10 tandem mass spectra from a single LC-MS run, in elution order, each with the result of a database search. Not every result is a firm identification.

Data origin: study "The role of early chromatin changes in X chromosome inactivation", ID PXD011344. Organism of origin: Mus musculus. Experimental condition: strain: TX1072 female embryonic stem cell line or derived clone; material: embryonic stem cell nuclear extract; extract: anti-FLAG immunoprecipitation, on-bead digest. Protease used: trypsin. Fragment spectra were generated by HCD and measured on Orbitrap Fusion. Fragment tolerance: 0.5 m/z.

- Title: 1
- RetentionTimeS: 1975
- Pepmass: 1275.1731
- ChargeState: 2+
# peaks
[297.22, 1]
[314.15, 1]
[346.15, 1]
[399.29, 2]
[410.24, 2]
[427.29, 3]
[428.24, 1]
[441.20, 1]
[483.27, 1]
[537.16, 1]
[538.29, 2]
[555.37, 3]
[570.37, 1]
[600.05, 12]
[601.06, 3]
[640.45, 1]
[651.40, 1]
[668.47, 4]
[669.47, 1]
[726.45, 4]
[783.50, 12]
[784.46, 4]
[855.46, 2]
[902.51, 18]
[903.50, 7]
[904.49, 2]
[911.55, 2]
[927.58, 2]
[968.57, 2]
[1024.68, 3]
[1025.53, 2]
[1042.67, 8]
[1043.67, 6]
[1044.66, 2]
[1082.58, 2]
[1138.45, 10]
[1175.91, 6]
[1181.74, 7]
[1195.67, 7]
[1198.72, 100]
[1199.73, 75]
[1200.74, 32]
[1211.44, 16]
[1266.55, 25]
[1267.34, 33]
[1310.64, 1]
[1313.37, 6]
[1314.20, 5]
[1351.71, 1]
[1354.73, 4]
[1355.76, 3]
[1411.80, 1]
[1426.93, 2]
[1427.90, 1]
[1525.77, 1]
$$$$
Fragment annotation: 483.27 (y4); 570.37 (y5 +S); 726.45 (y6 +R); 855.46 (y7 +E); 968.57 (y8 +L); 1082.58 (y9 +N); 1195.67 (y10 +L); 1175.91 (y20++); 1211.44 (y21++ +A); 427.29 (b4); 555.37 (b5 +Q); 668.47 (b6 +I); 783.50 (b7 +D); 911.55 (b8 +Q); 1024.68 (b9 +I); 1354.73 (b12 +NTD); 297.22 (b3-NH3); 410.24 (b4-NH3); 538.29 (b5-NH3); 651.40 (b6-NH3); 1266.55 (p-H2O++); 669.47 (b6 iso1); 784.46 (b7 iso1); 1025.53 (b9 iso1); 1355.76 (b12 iso1)
Hits:
#1 KANLQIDQINTDLNLERSHAQK, 0.99
Mods: none
Monoisotopic mass: 2548.3358 Da
Precursor error: -1.6 ppm

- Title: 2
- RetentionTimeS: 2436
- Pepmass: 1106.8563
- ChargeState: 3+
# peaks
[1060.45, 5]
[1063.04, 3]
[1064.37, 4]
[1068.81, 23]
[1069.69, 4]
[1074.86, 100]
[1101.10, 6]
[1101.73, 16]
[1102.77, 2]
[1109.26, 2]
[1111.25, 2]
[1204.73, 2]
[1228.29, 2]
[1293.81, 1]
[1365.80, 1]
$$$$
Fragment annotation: 1074.86 (y20++ or b19++); 1101.10 (p-H2O+++)
Hits:
#1 MDRYKDNFTAAGYTTLEAVVHMSQDDLAR, 0.30

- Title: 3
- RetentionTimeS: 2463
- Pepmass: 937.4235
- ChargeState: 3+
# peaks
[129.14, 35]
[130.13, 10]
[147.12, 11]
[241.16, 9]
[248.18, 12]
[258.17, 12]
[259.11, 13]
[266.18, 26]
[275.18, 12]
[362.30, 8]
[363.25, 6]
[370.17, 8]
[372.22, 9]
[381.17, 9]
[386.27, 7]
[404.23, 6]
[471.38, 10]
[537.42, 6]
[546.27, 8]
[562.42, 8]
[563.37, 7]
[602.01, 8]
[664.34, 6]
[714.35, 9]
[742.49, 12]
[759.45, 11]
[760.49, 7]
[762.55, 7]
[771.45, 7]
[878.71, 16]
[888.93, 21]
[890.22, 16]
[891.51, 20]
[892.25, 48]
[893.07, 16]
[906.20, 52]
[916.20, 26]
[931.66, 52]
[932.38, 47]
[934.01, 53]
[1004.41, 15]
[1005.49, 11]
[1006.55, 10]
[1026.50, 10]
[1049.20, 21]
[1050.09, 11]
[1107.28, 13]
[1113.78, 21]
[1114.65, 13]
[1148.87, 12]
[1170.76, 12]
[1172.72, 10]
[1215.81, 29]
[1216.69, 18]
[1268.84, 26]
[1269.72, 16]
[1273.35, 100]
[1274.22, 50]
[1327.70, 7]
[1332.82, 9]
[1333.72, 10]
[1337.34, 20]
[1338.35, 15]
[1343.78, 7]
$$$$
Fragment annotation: 147.12 (y1 +K); 275.18 (y2 +Q); 404.23 (y3 +E); 1049.20 (y18++); 1215.81 (y21++ +SMD); 1273.35 (y22++ +D); 1337.34 (y23++ +K); 266.18 (b2 +HK); 381.17 (b3 +D); 714.35 (b6 +SMD); 892.25 (b15++); 1268.84 (b22++); 1332.82 (b23++ +Q); 888.93 (b23+++); 129.14 (y1-H2O); 258.17 (y2-NH3); 386.27 (y3-H2O); 248.18 (b2-H2O); 742.49 (b12++ or y13++); 931.66 (p-H2O+++)
Hits:
#1 HKDSMDELFSHRGEIFSTCGEEQK, 0.90
Mods: none
Monoisotopic mass: 2809.2436 Da
Precursor error: +1.8 ppm

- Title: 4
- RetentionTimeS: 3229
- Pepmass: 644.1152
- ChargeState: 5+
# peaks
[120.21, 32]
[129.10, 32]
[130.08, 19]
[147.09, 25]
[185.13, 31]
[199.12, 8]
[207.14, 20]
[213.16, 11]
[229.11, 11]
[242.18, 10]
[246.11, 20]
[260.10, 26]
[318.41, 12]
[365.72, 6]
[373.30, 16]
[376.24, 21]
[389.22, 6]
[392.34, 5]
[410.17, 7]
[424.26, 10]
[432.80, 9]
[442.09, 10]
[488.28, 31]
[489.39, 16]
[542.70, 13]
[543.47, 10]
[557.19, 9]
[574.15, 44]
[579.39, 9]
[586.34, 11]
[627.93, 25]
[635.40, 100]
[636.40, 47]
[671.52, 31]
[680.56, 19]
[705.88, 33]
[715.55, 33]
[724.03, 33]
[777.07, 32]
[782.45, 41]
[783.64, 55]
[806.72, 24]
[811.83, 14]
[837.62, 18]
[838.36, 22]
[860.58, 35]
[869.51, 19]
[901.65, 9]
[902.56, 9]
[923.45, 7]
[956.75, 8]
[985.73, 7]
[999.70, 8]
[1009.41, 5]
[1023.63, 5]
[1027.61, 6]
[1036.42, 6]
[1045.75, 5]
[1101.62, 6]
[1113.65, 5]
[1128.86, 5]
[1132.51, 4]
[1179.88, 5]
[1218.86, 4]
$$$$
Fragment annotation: 147.09 (y1 +K); 260.10 (y2 +L); 373.30 (y3 +L); 488.28 (y4 +D); 635.40 (y5 +F); 318.41 (y5++); 782.45 (y6 +F); 869.51 (y7 +S); 442.09 (b5); 579.39 (b6 +H); 432.80 (b8++ +RE); 1027.61 (b9 +Y); 542.70 (b10++ +G); 586.34 (b11++ +S); 680.56 (b13++ +TS); 724.03 (b14++ +S); 838.36 (b16++ +ID); 783.64 (b23+++); 129.10 (y1-H2O); 1009.41 (b9-H2O); 242.18 (b3 or y2-H2O); 120.21 (imm. F); 636.40 (y5 iso1)
Hits:
#1 SGPSLHREYGSTSSIDKQGTSGDSFFDLLK, 0.99
Mods: none
Monoisotopic mass: 3215.5371 Da
Precursor error: +0.8 ppm

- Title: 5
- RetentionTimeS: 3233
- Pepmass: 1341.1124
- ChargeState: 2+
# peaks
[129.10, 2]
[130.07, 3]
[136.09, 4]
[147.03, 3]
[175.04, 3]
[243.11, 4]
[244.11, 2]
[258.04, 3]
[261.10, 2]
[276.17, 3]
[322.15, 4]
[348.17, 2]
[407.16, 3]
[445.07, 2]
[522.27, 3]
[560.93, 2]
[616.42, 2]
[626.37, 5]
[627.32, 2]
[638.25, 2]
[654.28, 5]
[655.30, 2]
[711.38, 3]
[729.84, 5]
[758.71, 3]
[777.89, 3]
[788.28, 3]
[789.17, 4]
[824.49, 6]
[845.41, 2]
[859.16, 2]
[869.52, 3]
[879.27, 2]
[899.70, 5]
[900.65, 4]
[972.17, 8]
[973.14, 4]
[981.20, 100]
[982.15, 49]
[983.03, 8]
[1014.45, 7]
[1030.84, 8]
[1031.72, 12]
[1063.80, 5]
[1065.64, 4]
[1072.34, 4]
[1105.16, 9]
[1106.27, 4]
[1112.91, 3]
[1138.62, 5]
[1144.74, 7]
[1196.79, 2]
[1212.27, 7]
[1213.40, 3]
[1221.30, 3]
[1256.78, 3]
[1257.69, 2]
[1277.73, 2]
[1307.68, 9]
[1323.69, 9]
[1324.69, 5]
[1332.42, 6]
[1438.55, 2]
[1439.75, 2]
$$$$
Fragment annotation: 147.03 (y1 +K); 261.10 (y2 +N); 1014.45 (y8); 981.20 (y16++); 276.17 (b2 +QF); 129.10 (y1-H2O); 130.07 (y1-NH3); 243.11 (y2-H2O); 711.38 (y6-H2O); 258.04 (b2-H2O); 136.09 (imm. Y)
Hits:
#1 QFEAEDFPSLNPEYEREPNQNK, 0.90
Mods: none
Monoisotopic mass: 2680.2041 Da
Precursor error: +2.3 ppm

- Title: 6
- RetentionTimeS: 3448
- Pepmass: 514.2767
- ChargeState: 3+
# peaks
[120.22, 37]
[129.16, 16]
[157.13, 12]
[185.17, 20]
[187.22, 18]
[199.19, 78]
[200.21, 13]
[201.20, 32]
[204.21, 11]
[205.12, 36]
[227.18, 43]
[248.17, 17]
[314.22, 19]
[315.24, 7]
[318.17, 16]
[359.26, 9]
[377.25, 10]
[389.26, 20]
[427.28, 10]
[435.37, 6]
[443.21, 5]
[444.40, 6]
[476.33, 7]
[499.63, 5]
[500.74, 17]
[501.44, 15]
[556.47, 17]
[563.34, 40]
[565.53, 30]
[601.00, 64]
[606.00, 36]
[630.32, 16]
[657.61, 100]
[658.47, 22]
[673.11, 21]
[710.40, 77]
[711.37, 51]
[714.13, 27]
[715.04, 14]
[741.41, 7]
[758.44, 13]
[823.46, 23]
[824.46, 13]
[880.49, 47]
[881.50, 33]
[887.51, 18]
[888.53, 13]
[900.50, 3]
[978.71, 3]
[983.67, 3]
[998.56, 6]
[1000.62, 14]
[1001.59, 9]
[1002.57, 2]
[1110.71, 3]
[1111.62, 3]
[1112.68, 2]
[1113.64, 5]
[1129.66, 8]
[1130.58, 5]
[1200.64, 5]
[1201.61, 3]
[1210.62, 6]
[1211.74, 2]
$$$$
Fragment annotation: no ion series assigned
Hits: no reliable match

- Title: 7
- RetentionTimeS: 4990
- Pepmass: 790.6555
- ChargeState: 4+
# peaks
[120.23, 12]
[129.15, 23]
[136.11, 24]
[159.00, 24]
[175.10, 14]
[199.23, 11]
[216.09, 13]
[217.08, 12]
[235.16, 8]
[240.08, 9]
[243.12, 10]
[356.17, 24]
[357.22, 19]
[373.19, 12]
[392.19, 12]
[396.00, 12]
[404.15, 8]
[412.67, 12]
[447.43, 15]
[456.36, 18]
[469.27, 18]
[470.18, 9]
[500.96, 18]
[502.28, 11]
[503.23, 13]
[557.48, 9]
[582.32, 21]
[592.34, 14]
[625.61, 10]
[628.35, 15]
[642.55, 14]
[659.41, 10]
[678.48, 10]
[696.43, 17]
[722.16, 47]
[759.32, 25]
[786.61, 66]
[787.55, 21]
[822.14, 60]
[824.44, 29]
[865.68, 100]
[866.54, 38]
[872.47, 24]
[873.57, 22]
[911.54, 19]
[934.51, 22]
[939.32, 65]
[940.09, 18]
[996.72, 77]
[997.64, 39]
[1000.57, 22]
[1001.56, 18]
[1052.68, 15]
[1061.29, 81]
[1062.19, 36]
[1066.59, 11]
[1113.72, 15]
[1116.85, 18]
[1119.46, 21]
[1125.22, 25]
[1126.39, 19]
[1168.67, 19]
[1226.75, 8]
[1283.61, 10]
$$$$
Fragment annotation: 175.10 (y1 +R); 373.19 (y3 +VV); 502.28 (y4 +E); 872.47 (y7 +LQE); 1000.57 (y8 +K); 500.96 (y8++); 1113.72 (y9 +L); 557.48 (y9++); 1226.75 (y10 +L); 722.16 (y12++ +SE); 786.61 (y13++ +E); 822.14 (y14++ +A); 865.68 (y15++ +S); 939.32 (y16++ +F); 996.72 (y17++ +D); 1061.29 (y18++ +E); 1125.22 (y19++ +Q); 356.17 (b3 +FAH); 469.27 (b4 +L); 235.16 (b4++); 582.32 (b5 +L); 696.43 (b6 +N); 824.44 (b7 +Q); 412.67 (b7++); 911.54 (b8 +S); 456.36 (b8++); 1283.61 (b11 +QED); 642.55 (b11++); 678.48 (y11++ or b6-H2O); 759.32 (y6 or b13++); 1168.67 (y20++ or b10)
Hits:
#1 FAHLLNQSQEDFSAESELLKLQEEVVR, 0.99
Mods: none
Monoisotopic mass: 3158.5884 Da
Precursor error: +1.4 ppm

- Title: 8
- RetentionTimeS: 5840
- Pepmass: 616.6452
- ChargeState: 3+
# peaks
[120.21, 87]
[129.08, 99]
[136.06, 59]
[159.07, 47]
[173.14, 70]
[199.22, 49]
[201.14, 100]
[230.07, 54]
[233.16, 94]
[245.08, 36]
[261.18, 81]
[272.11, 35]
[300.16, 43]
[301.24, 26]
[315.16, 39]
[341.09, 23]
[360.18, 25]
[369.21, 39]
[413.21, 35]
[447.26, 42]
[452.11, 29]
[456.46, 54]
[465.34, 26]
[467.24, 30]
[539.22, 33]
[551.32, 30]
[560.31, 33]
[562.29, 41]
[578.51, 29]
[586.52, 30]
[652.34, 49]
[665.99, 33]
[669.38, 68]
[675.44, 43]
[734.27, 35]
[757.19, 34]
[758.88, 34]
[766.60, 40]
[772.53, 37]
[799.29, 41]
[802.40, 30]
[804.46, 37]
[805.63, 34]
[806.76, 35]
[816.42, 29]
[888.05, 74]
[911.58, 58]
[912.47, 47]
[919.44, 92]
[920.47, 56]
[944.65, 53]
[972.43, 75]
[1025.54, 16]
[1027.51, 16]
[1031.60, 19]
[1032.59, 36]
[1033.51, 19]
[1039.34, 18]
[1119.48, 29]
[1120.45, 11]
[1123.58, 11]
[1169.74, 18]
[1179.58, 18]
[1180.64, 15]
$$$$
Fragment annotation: 261.18 (y3 +GGK); 360.18 (y4 +V); 447.26 (y5 +S); 562.29 (y6 +D); 675.44 (y7 +L); 804.46 (y8 +E); 919.44 (y9 +D); 1032.59 (y10 +I); 1179.58 (y11 +F); 669.38 (b7); 816.42 (b8 +F); 465.34 (b9++ +I); 456.46 (b9-H2O++); 1027.51 (b10-NH3); 578.51 (b11-H2O++); 120.21 (imm. F); 920.47 (y9 iso1); 1033.51 (y10 iso1); 1180.64 (y11 iso1)
Hits:
#1 ANAPCVIFIDELDSVGGK, 0.99
Mods: none
Monoisotopic mass: 1846.9135 Da
Precursor error: +0.1 ppm

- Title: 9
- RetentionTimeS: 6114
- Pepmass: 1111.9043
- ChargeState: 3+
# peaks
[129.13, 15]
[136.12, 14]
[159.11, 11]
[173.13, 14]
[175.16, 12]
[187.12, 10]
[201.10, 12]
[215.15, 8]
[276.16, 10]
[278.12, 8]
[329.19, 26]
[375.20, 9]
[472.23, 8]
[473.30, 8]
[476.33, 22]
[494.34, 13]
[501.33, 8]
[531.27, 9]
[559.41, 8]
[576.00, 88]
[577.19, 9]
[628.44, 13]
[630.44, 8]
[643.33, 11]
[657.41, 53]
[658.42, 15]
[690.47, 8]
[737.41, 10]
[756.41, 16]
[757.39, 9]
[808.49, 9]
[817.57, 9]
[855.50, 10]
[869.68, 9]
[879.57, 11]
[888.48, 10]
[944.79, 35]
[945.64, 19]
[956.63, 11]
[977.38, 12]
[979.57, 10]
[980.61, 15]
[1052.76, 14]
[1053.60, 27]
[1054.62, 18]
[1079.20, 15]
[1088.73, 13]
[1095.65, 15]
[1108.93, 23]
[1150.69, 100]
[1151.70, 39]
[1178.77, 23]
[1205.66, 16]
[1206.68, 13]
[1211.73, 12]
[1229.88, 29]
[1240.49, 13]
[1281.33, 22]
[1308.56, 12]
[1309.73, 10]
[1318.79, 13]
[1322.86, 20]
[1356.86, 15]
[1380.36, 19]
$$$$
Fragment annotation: 657.41 (y7); 756.41 (y8 +V); 855.50 (y9 +V); 956.63 (y10 +T); 1053.60 (y11 +P); 1150.69 (y12 +P); 576.00 (y12++); 977.38 (y19++); 1079.20 (y21++ +GF); 1229.88 (y24++ +CPT); 1322.86 (y25++ +W); 1380.36 (y26++ +D); 201.10 (b2 +SI); 329.19 (b3 +Q); 476.33 (b4 +F); 690.47 (b6 +VD); 979.57 (b8 +WC); 129.13 (y1-H2O); 173.13 (a2); 136.12 (imm. Y); 159.11 (imm. W); 658.42 (y7 iso1); 757.39 (y8 iso1); 1054.62 (y11 iso1); 1151.70 (y12 iso1)
Hits:
#1 SIQFVDWCPTGFKVGINYQPPTVVPGGDLAK, 0.99
Mods: none
Monoisotopic mass: 3332.6904 Da
Precursor error: +0.2 ppm

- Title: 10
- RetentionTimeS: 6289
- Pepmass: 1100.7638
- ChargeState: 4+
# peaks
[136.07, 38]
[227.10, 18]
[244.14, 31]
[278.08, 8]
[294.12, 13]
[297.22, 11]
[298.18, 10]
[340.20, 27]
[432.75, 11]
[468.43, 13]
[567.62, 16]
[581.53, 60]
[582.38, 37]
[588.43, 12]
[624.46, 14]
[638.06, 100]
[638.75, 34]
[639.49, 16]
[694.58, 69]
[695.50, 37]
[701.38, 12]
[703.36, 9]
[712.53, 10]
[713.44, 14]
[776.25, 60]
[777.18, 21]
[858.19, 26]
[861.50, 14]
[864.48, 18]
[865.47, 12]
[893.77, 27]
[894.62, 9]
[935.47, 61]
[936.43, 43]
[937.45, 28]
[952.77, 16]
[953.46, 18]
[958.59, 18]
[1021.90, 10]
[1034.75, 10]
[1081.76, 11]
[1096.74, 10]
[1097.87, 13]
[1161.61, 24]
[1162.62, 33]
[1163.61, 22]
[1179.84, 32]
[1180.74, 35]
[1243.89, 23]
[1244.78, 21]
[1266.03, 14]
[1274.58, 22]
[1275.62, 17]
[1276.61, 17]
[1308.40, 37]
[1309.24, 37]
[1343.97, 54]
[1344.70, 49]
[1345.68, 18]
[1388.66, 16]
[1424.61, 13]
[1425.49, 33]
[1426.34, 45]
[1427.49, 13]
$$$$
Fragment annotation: 244.14 (y2 +PK); 1243.89 (y22++); 1308.40 (y23++ +E); 1343.97 (y24++ +A); 1425.49 (y25++ +Y); 294.12 (b2 +RH); 701.38 (b5 +PYF); 864.48 (b6 +Y); 432.75 (b6++); 935.47 (b7 +A); 468.43 (b7++); 1161.61 (b9 +PE); 581.53 (b9++); 638.06 (b10++ +L); 694.58 (b11++ +L); 776.25 (b12++ +Y); 1021.90 (b16++); 1388.66 (b22++); 227.10 (y2-NH3); 1179.84 (y31+++ or y21++); 1274.58 (b10 or y12-NH3); 136.07 (imm. Y); 865.47 (b6 iso1); 936.43 (b7 iso1)
Hits:
#1 RHPYFYAPELLYYAEQYNEILTQCCAEADKESCLTPK, 0.90
Mods: none
Monoisotopic mass: 4399.0276 Da
Precursor error: -0.3 ppm